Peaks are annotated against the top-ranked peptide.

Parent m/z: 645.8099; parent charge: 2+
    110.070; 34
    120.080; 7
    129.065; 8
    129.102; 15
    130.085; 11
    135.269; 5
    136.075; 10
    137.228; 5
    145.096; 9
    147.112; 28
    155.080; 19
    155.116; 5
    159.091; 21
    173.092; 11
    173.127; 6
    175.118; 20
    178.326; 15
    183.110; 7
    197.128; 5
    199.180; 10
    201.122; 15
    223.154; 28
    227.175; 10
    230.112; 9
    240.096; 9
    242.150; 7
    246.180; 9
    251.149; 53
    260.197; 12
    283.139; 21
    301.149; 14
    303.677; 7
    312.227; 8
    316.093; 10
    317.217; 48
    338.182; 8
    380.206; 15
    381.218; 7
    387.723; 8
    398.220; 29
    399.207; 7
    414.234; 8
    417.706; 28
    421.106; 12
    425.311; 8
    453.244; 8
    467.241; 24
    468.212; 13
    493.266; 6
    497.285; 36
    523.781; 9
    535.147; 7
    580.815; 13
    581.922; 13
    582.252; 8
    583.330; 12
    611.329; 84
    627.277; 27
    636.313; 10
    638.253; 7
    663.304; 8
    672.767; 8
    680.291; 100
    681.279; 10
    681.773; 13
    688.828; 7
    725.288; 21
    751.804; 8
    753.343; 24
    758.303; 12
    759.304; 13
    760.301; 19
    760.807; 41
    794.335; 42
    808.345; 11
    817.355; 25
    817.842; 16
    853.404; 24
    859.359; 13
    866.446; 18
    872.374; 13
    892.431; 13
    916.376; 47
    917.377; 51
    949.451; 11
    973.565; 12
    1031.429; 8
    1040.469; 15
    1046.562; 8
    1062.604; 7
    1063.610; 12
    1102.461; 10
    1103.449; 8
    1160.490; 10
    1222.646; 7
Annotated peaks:
147.112,y1 +K
260.197,y2 +L
317.217,y3 +G
468.212,y4 +C[Trioxidation]
680.291,y6 +PD
794.335,y7 +N
1040.469,y9 +FV
251.149,b2 +HL
398.220,b3 +F
497.285,b4 +V
611.329,b5 +N
1031.429,b9
129.102,y1-H2O
130.085,y1-NH3
380.206,b3-H2O
223.154,a2
583.330,a5
110.070,imm H
120.080,imm F
Proposed sequence: HLFVNPDC[Trioxidation]GLK
Confidence: probable, 90%
PTMs: trioxidation on C8; Chemical formula: C56H87N15O18S; Calculated mass: 1289.6074 Da; Intensity explained: 37%; Cleavages seen: 8 of 10; Order not shown by the fragments: H1-L2, P6-D7

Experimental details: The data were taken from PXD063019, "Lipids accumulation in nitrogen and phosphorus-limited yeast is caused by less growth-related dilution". Species in the dataset: Yarrowia lipolytica and Rhodotorula toruloides. The sample: strain: IFO0880; material: cells; method: label-free data-dependent acquisition, Orbitrap Fusion Lumos. Cleaved with trypsin. Precursor fragmentation: HCD.